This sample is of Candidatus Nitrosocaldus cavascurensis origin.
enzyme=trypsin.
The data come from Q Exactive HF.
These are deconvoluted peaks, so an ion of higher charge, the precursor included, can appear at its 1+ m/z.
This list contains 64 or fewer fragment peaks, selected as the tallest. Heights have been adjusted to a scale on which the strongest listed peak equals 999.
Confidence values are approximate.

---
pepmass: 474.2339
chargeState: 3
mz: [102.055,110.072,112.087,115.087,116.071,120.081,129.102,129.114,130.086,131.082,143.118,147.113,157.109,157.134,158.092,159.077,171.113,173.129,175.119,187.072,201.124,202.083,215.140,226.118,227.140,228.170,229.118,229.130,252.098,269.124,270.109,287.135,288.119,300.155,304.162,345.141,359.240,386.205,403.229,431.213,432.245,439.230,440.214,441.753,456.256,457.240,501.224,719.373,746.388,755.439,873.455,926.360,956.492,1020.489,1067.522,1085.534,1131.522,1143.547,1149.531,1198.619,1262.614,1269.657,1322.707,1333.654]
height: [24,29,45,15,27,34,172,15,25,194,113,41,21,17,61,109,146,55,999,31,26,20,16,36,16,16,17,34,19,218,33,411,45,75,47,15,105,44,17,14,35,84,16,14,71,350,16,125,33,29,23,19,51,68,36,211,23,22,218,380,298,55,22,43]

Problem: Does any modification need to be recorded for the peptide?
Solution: Yes; oxidation on M5.

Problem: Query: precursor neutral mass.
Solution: The calculation (m/z − 1.00728) × 3 returns 1419.680 Da.

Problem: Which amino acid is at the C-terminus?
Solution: The residue is arginine (R).

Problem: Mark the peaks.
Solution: 175.119 y1 +R; 359.240 y3 +LA; 873.455 y7; 1020.489 y8 +M[Oxidation]; 1149.531 y9 +E; 1262.614 y10 +L; 1333.654 y11 +A; 159.077 b2 +SA; 157.109 y1-H2O; 158.092 y1-NH3; 229.130 y2-NH3; 456.256 y4-H2O; 457.240 y4-NH3; 956.492 y8-CH4SO; 1085.534 y9-CH4SO; 1131.522 y9-H2O; 1198.619 y10-CH4SO; 1269.657 y11-CH4SO; 131.082 a2; 201.124 int. DL-CO; 229.118 int. DL; 300.155 int. DLA; 102.055 E immonium; 112.087 R-NH3 immonium; 129.114 R immonium

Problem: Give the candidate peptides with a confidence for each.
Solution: SALEM[Oxidation]NREDLAR
Probability: 99%

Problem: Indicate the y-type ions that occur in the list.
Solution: y1, y3, y7, y8, y9, y10 and y11.

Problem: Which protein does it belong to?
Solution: Putative phage shock protein A (NCAV_1265, A0A2K5AS16), residues 77 to 88.

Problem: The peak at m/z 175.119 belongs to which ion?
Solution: The signal at m/z 175.119 is annotated y1: the last residue (R), charge 1+.